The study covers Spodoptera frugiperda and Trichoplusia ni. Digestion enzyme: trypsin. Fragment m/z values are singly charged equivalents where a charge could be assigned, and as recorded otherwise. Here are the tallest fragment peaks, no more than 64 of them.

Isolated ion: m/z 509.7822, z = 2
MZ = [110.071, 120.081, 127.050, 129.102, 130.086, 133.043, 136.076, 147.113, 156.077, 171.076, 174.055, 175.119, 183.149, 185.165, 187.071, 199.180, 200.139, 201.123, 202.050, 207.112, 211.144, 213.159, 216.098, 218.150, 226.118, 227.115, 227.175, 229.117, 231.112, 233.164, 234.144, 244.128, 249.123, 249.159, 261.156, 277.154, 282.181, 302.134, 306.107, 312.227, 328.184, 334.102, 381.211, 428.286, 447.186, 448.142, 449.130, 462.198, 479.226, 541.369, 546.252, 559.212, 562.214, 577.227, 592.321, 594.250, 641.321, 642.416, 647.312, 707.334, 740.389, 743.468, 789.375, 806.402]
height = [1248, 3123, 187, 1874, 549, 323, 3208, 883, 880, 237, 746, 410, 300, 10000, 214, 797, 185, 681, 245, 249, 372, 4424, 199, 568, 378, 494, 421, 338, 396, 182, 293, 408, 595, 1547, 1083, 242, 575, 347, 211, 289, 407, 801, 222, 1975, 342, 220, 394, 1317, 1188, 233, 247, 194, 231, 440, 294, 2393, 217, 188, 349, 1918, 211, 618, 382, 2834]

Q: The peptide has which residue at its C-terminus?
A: Lysine, i.e. K.

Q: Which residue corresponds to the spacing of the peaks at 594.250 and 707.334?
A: Gap 113.084: leucine or isoleucine (L/I), residue mass 113.084.

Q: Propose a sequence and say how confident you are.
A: VIVIDW[+31.9898]NK - probable

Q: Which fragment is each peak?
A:
y1-H2O 129.102
y1-NH3 130.086
y1 147.113
a2 185.165
int ID-CO 201.123
b2 213.159
int ID 229.117
y2-NH3 244.128
y2 261.156
int DW[+31.9898]-CO 306.107
b3 312.227
int VID 328.184
int DW[+31.9898] 334.102
int IDW[+31.9898] 447.186
int DW[+31.9898]N 448.142
y3-NH3 462.198
y3 479.226
int VIDW[+31.9898] 546.252
y4-NH3 577.227
y4 594.250
y5 707.334
b6-H2O 740.389
y6-NH3 789.375
y6 806.402

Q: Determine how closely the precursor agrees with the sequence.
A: The error is +0.3 ppm, given a calculated m/z of 509.7820.

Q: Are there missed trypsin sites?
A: Count: 0.

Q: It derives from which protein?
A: Mitochondrial import inner membrane translocase subunit TIM50 (LOC118274163, A0A2H1WSQ7, Spodoptera frugiperda), residues 280 to 287; number of other genes with the same peptide: 1.